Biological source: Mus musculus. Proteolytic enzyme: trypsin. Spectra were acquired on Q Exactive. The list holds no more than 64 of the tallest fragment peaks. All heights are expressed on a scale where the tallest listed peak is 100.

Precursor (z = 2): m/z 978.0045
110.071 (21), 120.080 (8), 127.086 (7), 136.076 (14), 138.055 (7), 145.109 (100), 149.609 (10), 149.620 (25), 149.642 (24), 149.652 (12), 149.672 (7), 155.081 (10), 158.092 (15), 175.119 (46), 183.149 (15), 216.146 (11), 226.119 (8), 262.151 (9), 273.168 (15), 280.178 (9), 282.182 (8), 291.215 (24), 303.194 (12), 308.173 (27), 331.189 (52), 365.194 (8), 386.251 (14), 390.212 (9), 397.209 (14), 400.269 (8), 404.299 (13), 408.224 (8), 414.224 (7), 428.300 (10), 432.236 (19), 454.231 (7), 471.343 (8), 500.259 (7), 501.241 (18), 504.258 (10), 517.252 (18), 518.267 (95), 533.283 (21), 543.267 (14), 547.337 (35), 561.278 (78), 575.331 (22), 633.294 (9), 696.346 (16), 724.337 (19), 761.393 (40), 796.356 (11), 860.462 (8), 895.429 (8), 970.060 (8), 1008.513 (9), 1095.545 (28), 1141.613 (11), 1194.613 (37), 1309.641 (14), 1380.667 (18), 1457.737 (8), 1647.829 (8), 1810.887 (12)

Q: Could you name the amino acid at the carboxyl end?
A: It is arginine (R).

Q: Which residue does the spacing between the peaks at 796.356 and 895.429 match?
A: The residue mass of valine (V) is 99.068, which matches the gap of 99.073.

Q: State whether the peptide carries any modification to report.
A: Yes, as follows: an iTRAQ 4-plex tag on the N-terminus.

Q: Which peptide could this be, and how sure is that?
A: (itraq4)-YGPIADVSIVYDQQSR - 99%

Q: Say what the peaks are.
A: immonium Y at 136.08, cleaved tag at 145.11, y1-NH3 at 158.09, y1 at 175.12, y2 at 262.15, a1 at 280.18, internal PIA at 282.18, b1 at 308.17, b2 at 365.19, y3 at 390.21, internal PIAD at 397.21, y4-H2O at 500.26, y4-NH3 at 501.24, y4 at 518.27, a4 at 547.34, b4 at 575.33, y5 at 633.29, b6 at 761.39, y6 at 796.36, b7 at 860.46, y7 at 895.43, y8 at 1008.51, y9 at 1095.55, y10 at 1194.61, y11 at 1309.64, y12 at 1380.67, y15 at 1647.83

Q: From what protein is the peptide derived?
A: Transformer-2 protein homolog beta (Tra2b, P62996), residues 141 to 156.

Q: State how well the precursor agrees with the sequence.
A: The theoretical value, m/z 978.0032, yields a relative error of +1.4 ppm.